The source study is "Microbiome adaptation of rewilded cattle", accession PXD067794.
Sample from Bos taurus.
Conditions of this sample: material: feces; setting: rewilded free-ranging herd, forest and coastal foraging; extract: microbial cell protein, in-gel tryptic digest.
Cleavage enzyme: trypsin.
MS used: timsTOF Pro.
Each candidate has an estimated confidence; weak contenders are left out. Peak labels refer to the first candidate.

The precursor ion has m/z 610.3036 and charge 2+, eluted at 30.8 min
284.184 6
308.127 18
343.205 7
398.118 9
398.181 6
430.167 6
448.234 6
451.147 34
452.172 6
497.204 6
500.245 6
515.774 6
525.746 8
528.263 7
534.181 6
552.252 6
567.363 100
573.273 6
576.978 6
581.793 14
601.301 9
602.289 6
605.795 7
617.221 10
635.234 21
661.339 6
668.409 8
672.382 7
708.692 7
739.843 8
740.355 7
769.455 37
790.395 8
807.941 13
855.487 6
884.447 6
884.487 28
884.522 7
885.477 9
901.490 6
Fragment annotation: 567.363: y5, 769.455: y7, 451.147: b3, 884.487: y8, 635.234: b5-H2O, 308.127: a2, 601.301: p-H2O++, 668.409: y6, 534.181: b4-H2O, 284.184: y5++
Possible peptides:
#1 (+57.02)-DYDTTPPVVR - 0.35